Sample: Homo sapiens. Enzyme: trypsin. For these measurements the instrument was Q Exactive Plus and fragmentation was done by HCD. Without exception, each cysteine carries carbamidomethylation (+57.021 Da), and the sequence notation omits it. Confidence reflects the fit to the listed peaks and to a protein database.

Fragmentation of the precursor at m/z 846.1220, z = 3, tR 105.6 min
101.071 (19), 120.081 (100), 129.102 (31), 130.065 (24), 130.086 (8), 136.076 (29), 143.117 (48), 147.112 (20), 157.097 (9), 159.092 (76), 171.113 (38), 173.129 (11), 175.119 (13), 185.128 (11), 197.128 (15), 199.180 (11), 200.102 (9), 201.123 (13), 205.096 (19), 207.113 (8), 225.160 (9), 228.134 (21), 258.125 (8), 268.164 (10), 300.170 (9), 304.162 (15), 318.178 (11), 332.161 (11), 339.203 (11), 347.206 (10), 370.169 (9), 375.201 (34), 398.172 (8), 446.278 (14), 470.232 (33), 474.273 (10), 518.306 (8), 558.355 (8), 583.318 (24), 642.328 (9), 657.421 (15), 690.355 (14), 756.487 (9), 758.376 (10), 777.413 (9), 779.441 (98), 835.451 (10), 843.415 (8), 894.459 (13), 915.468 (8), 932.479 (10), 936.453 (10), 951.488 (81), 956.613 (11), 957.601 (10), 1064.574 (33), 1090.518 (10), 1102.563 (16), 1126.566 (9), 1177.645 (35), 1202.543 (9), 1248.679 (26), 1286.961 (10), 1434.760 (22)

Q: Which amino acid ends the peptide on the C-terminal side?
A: That is lysine (K).

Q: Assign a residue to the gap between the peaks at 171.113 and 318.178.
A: Taking the difference yields 147.065, in agreement with phenylalanine (F), residue mass 147.068.

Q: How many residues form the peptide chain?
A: The peptide has 25 residues.

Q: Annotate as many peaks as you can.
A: 147.112 -> y1 +K | 470.232 -> y4 +HAD | 583.318 -> y5 +L | 779.441 -> y7 +PV | 894.459 -> y8 +D | 951.488 -> y9 +G | 1064.574 -> y10 +L | 1177.645 -> y11 +L | 1248.679 -> y12 +A | 1434.760 -> y13 +W | 171.113 -> b2 +AV | 318.178 -> b3 +F | 375.201 -> b4 +G | 474.273 -> b5 +V | 932.479 -> b10 | 129.102 -> y1-H2O | 130.086 -> y1-NH3 | 300.170 -> b3-H2O | 915.468 -> b10-NH3 | 143.117 -> a2 | 347.206 -> a4 | 157.097 -> internal GV | 185.128 -> internal AL | 197.128 -> internal PV | 200.102 -> internal AAG | 205.096 -> internal FG | 228.134 -> internal VQ | 258.125 -> internal WA | 304.162 -> internal VFG | 518.306 -> internal PVLHA | 101.071 -> immonium Q | 120.081 -> immonium F | 159.092 -> immonium W

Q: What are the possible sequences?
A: AVFGVQSTAAGLWALLGDPVLHADK - 0.99

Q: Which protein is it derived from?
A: Protein CLN8 (CLN8, Q9UBY8), residues 71 to 95.

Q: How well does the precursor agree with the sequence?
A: The m/z should be 846.1235 in theory, so the error is -1.7 ppm.